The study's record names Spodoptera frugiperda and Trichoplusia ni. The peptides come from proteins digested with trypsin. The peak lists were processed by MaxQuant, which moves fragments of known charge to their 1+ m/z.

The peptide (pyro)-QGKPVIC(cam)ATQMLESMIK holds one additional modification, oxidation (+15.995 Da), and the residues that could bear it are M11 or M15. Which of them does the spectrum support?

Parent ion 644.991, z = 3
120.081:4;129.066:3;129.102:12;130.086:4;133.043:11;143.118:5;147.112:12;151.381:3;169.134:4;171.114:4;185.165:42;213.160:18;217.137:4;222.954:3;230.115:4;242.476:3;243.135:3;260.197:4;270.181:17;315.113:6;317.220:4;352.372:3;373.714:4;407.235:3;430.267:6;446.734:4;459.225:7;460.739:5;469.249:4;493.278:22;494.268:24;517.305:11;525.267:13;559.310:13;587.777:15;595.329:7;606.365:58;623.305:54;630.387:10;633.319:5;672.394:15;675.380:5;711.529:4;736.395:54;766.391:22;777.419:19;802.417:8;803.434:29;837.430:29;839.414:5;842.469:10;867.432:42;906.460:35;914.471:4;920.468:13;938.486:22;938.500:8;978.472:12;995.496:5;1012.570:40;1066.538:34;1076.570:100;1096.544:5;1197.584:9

The modified site is M15, giving (pyro)-QGKPVIC(cam)ATQMLESM(ox)IK. With the modification on M15 there is a fit to y(4) at 494.268, y(5) at 623.305 and y(6) at 736.395; with it on M11 there is not.

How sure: confident, 99%
Labelled peaks: 606.365 [b(6)] | 623.305 [y(5)] | 736.395 [y(6)] | 867.432 [y(7)] | 185.165 [internal VI-CO] | 1066.538 [b(10)] | 837.430 [b(8)] | 803.434 [y(7)-CH4SO] | 494.268 [y(4)] | 766.391 [b(7)] | 493.278 [b(5)] | 938.486 [b(9)] | 213.160 [internal VI] | 672.394 [y(6)-CH4SO] | 559.310 [y(5)-CH4SO] | 525.267 [b(10)-NH3^2] | 920.468 [b(9)-H2O] | 129.102 [y(1)-H2O] | 147.112 [y(1)] | 978.472 [y(8)-NH3] | 133.043 [C(cam) immonium] | 1197.584 [b(11)] | 430.267 [y(4)-CH4SO] | 995.496 [y(8)] | 460.739 [b(9)-H2O^2] | 1096.544 [y(9)] | 260.197 [y(2)] | 130.086 [y(1)-NH3] | 230.115 [internal TQ] | 407.235 [y(3)] | 243.135 [internal LE]